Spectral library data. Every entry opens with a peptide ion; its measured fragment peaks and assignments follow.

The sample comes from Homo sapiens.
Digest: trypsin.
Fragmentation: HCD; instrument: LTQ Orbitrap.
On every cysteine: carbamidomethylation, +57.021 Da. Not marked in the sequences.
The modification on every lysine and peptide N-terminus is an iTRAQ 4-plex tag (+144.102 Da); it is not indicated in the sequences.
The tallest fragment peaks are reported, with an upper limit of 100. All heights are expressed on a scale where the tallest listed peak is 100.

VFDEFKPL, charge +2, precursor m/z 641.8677
101.0869 17
103.0541 42
109.0642 9
110.0706 11
111.0439 30
120.0807 51 immonium F
130.0648 41
132.0806 50
133.0858 52
136.0751 12
137.0589 21
140.0811 6
141.1014 7
142.0641 18
145.1087 63 tag ion
150.0654 6
159.0908 20
163.1190 7
167.0926 35
170.0593 6
177.1109 12
195.1222 6
205.1281 5
212.5884 6
216.1814 8 a1
227.1022 7
228.1802 13
229.1540 10 y2
230.1977 6
244.1756 15 b1
246.1562 6
246.1928 6
291.2145 75
301.1977 22
331.1729 10
339.1666 6
344.8908 6
349.4336 6
351.1773 10
358.1845 6
365.1734 14
370.2558 40
375.1993 9
378.2444 7
378.7853 6
388.2663 10
402.2460 24
404.3013 9
405.2571 7
419.2259 12
420.2658 11
428.2730 5
447.2174 6
450.2448 7
456.2260 12
465.2288 7
483.3404 6 y3-H2O
486.3125 6
501.3500 14 y3
506.2718 100 b3
513.7954 22
517.2733 9
527.7924 65 b6++
531.3019 16 int EFK-H2O
534.2999 7
535.2600 7
539.2367 6
549.3137 36 int EFK
550.1039 6
551.3022 9
556.2824 6
571.2769 6
574.2960 8
585.3220 11
591.3203 45
596.2772 6
605.3398 9
614.3608 7
634.3127 12
635.3140 21 b4
648.4174 17 y4
664.3353 11 int DEFK
675.8306 9
684.8354 9
701.3445 13
704.4040 17
707.9841 7
765.8729 8
777.4614 23 y5
782.3817 9 b5
783.3984 7
811.4106 24
812.4034 6
892.4830 6 y6
910.4761 7
1039.5542 10 y7
1054.5771 10 b6
1220.8064 6
1467.4587 6
1796.5083 6
Probability correct: 99%

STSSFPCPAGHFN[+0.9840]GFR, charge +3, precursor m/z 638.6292
101.0875 19
103.0541 40
110.0711 43 immonium H
112.0752 7
112.0863 8 immonium R-NH3
119.0485 10
120.0806 56 immonium F
122.0706 10
126.0544 6
127.0860 9
130.0647 19
132.0801 16
136.0757 23
139.0498 6
141.0651 8
141.1018 16
143.1174 6
145.1083 43 tag ion
148.8912 10
155.0808 12
158.0917 16 y1-NH3
163.1189 15
167.0810 9
167.0925 37
169.0963 9
169.1328 6
171.0757 7
173.5198 7
175.1187 37 y1
177.1018 6
181.0964 7
185.0912 7
195.0758 7
195.0872 13
195.1122 8
201.1226 6
212.1024 9
213.0859 8
228.1824 9
232.1397 6 b1
246.1925 10
285.1548 6
291.2151 100
292.1411 8
301.1986 8
333.1884 9 b2
344.1711 11
348.2353 15
358.2085 6
371.7370 10
375.7217 12
379.2085 69 y3
380.2423 7
388.2316 11
388.2673 13
398.7245 6
402.2101 14 b3-H2O
402.2464 35
404.2986 9
438.2841 18
443.2726 11
448.2299 7
454.2804 18
466.7658 9
471.2319 37
477.2084 10 y4-NH3
479.2596 10 a4
489.2430 44 b4-H2O
494.2342 33 y4
500.2809 13
502.2393 9 y9++
502.7411 14
507.2527 14 b4
509.2934 13
510.2461 6 int PAGHF
517.3080 6
533.3391 10
540.2846 11
556.3539 6
586.3359 8
606.3334 7
608.3159 10
618.3087 7
619.2969 6
620.2999 17
626.3250 17 a5
636.3113 69 b5-H2O
641.3016 36 y5
654.3211 18 b5
685.3989 6
699.8909 12
706.3992 13
707.3907 10
708.1057 6
714.3915 11
750.4332 7
778.3643 8 y6
783.3669 7
835.3851 7 y7
1003.4749 10 y9
Probability correct: 99%

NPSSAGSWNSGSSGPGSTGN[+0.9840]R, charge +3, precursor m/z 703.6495
101.0874 9
103.0539 4
104.1107 3
111.0549 5
112.0866 4 immonium R-NH3
125.0343 4
127.0500 7 int GS-H2O
127.0862 8 int GP-CO
129.0655 4 int AG
130.0648 73
130.0970 4
132.0805 100
139.0497 4
141.0656 4 int SA-H2O
142.0648 29
143.0445 4
144.0807 10
145.0604 6 int GS
145.1090 52 tag ion
151.0498 4
155.0811 13 int GP
157.0606 6
157.0967 3
158.0918 10 y1-NH3
159.0760 3 int SA
159.0913 49 immonium W
160.0749 4
167.0446 5
167.0812 3
169.0602 4
169.0756 16
170.0598 42
171.0912 6
175.1185 39 y1
183.0912 11
184.1076 3
185.0556 7
187.0862 9
194.0919 4
196.0710 6
198.0866 3
199.1183 5
201.0975 7
202.0817 4 int NS
211.0864 11
212.1024 6 int GPG
214.0814 5
214.1300 4
224.1023 8
231.1569 8 a1
232.1411 3
242.0766 4
255.1083 4
256.1081 3 int SW-H2O
259.1515 51 b1
268.1074 4
272.1351 8 y2-H2O
273.1193 7 y2-NH3
274.1187 4 int SW
284.1025 12
290.1446 12 y2
330.1398 5 y3-NH3
336.1595 3 y7-H2O++
345.1633 6 y7++
347.1666 17 y3
415.2415 4 a3
425.2261 15 b3-H2O
430.2029 4 y4-H2O
443.2357 20 b3
447.2297 4
448.2133 43 y4
457.2159 4
457.7170 5
469.2027 4
494.2460 14
499.2245 4
502.2705 4 a4
512.2568 28 b4-H2O
530.2684 11 b4
534.2588 5
535.2455 30 y5
574.2573 8 y6-H2O
583.2941 30 b5-H2O
591.2831 6
592.2673 47 y6
601.3043 11 b5
640.3116 6 b6-H2O
658.3257 42 b6
671.3097 9 y7-H2O
688.3358 9
689.3196 77 y7
715.3471 3
717.3629 11 a7
727.3477 57 b7-H2O
745.3579 47 b7
746.3448 65 y8
833.3732 17 y9
913.4271 4 b8-H2O
920.4044 4 y10
977.4263 6 y11
Probability correct: 99%

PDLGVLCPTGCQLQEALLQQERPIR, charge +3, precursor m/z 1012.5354
101.0872 4
120.0806 2
129.0655 2
130.0974 1
132.0801 1
133.0422 2 immonium C(cam)
138.0547 2
141.1022 2
145.1094 10 tag ion
157.1083 1 y1-H2O
157.1329 1
158.0921 2 y1-NH3
168.3872 2
171.1126 2 int LG
175.1191 8 y1
175.2699 1
181.0968 2 int PT-H2O
199.1075 2 int PT
201.0333 1
211.1442 2 int PI
211.5211 2
213.0865 2
224.1398 1
233.4769 2
238.1181 2
241.0816 2
242.1621 8 b1
259.1885 2
272.0701 2
285.2043 13
291.2148 2
292.3194 2
298.1870 1
298.8089 1
321.0504 2
326.2506 2
328.1670 2
357.1888 100 b2
365.1810 2
367.2458 2 y3-H2O
368.2289 3 y3-NH3
385.2554 22 y3
388.2692 2
404.1881 1
429.0649 2
429.1062 2
429.1420 3
429.1704 2
433.1863 4
442.2781 10 a3
451.2987 1
454.2659 3
462.5547 1
470.2727 27 b3
481.3249 2
499.3382 2
520.3057 2 y8++
524.3303 2 y4-NH3
527.2945 41 b4
541.3569 10 y4
544.2191 2 int PTGCQ
576.8431 2 y9++
598.3677 16 a5
612.3631 8 y10++
616.3833 1
626.3626 40 b5
635.3042 1
653.3745 2 y5-NH3
654.3694 1
657.3043 2 int PTGCQL
659.9680 2
677.3754 2
697.9595 1
698.5219 1
708.7964 1
711.4498 2 a6
739.4458 21 b6
781.4268 3 y6-NH3
782.8356 1
808.4698 4
822.0601 2
871.4832 1 a7
899.4811 5 b7
954.8446 1
986.9216 1
1029.8019 1
1069.5740 1
1072.3035 1
1079.5275 2
1326.3615 2
1427.8911 2
1471.9387 1
1481.2122 2
1487.6924 1
1562.2627 1
1583.4769 2
1631.2272 1
1636.2297 2
1712.7878 2
1765.2275 1
Probability correct: 99%